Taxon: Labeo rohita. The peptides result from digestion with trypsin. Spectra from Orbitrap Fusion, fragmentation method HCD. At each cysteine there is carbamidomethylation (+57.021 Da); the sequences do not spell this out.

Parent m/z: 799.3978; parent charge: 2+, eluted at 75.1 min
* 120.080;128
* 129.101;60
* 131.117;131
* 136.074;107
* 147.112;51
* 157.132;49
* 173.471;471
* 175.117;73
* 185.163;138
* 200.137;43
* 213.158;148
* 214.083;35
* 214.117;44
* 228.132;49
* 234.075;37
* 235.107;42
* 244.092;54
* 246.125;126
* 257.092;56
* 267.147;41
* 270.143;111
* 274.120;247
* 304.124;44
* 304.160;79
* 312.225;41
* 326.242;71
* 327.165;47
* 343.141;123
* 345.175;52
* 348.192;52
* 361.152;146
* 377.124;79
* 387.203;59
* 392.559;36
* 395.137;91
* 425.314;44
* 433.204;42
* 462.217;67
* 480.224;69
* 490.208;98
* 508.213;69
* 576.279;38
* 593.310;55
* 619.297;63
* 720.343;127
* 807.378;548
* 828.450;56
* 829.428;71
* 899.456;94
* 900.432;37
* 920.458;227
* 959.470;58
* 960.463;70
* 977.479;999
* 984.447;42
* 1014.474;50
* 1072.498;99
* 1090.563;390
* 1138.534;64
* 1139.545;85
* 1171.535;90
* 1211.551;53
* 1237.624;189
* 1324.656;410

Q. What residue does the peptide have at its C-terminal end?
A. Arginine, written R.

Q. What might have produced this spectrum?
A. LCSFLGLSTSVEER [very high, 99%]

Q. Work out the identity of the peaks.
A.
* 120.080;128 [imm F]
* 129.101;60 [unassigned]
* 131.117;131 [unassigned]
* 136.074;107 [unassigned]
* 147.112;51 [unassigned]
* 157.132;49 [unassigned]
* 173.471;471 [unassigned]
* 175.117;73 [y_1]
* 185.163;138 [unassigned]
* 200.137;43 [unassigned]
* 213.158;148 [unassigned]
* 214.083;35 [unassigned]
* 214.117;44 [unassigned]
* 228.132;49 [unassigned]
* 234.075;37 [unassigned]
* 235.107;42 [int. SF]
* 244.092;54 [unassigned]
* 246.125;126 [a_2]
* 257.092;56 [unassigned]
* 267.147;41 [unassigned]
* 270.143;111 [unassigned]
* 274.120;247 [b_2]
* 304.124;44 [unassigned]
* 304.160;79 [y_2]
* 312.225;41 [unassigned]
* 326.242;71 [unassigned]
* 327.165;47 [unassigned]
* 343.141;123 [b_3-18]
* 345.175;52 [unassigned]
* 348.192;52 [unassigned]
* 361.152;146 [b_3]
* 377.124;79 [int. CSF-18]
* 387.203;59 [unassigned]
* 392.559;36 [unassigned]
* 395.137;91 [int. CSF]
* 425.314;44 [unassigned]
* 433.204;42 [y_3]
* 462.217;67 [unassigned]
* 480.224;69 [a_4]
* 490.208;98 [b_4-18]
* 508.213;69 [b_4]
* 576.279;38 [unassigned]
* 593.310;55 [unassigned]
* 619.297;63 [y_5]
* 720.343;127 [y_6]
* 807.378;548 [y_7]
* 828.450;56 [unassigned]
* 829.428;71 [unassigned]
* 899.456;94 [unassigned]
* 900.432;37 [unassigned]
* 920.458;227 [y_8]
* 959.470;58 [y_9-18]
* 960.463;70 [y_9-17]
* 977.479;999 [y_9]
* 984.447;42 [unassigned]
* 1014.474;50 [unassigned]
* 1072.498;99 [unassigned]
* 1090.563;390 [y_10]
* 1138.534;64 [unassigned]
* 1139.545;85 [unassigned]
* 1171.535;90 [unassigned]
* 1211.551;53 [unassigned]
* 1237.624;189 [y_11]
* 1324.656;410 [y_12]

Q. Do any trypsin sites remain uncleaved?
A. Count: 0.

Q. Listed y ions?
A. y1, y2, y3, y5, y6, y7, y8, y9, y10, y11 and y12.

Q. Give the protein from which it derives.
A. Cytosolic sulfotransferase 3 (H4Q32_006785, A0ABQ8MED1), residues 284 to 297; it is shared, with other genes numbering 4.

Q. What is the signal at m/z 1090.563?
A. The ion at m/z 1090.563 is y_10, corresponding to the last 10 residues (LGLSTSVEER), charge 1+.